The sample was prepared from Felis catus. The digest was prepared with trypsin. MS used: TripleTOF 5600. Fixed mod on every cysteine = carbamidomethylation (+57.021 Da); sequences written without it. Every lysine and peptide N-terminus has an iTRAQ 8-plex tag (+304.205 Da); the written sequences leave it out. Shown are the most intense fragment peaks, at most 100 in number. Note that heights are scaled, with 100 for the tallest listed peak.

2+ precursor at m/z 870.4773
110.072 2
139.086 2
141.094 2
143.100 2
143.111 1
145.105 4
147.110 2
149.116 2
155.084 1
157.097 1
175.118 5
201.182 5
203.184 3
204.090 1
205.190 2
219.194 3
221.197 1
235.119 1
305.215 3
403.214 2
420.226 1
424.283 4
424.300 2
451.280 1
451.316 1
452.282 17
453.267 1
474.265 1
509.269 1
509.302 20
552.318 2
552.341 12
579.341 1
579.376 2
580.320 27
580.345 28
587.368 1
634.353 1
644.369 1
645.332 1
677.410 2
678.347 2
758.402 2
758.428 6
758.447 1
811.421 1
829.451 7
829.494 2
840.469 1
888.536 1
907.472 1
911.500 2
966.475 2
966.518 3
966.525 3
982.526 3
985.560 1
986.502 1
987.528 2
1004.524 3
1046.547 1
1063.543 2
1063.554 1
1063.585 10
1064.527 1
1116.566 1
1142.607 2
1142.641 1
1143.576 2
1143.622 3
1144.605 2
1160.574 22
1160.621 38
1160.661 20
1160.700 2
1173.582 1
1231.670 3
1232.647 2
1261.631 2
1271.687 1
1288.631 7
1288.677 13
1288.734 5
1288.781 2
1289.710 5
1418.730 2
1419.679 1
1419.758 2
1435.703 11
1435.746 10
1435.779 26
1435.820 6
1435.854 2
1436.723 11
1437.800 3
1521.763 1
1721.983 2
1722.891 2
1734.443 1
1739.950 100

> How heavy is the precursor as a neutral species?
1738.940 Da, i.e. (m/z − 1.00728) × 2.

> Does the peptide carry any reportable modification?
Negative.

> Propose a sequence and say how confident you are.
FGAPPHAGGGIGLER, probability 99%

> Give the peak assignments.
110.072	immonium H
175.118	y1
305.215	cleaved tag
424.283	a1
452.282	b1
474.265	y4
509.302	b2
552.341	a3
580.345	b3
644.369	y6
758.428	y8
829.451	y9
911.500	b6
966.518	y10
982.526	b7
1046.547	y11-NH3
1063.554	y11
1142.607	y12-H2O
1143.576	y12-NH3
1160.621	y12
1231.670	y13
1288.677	y14
1739.950	prec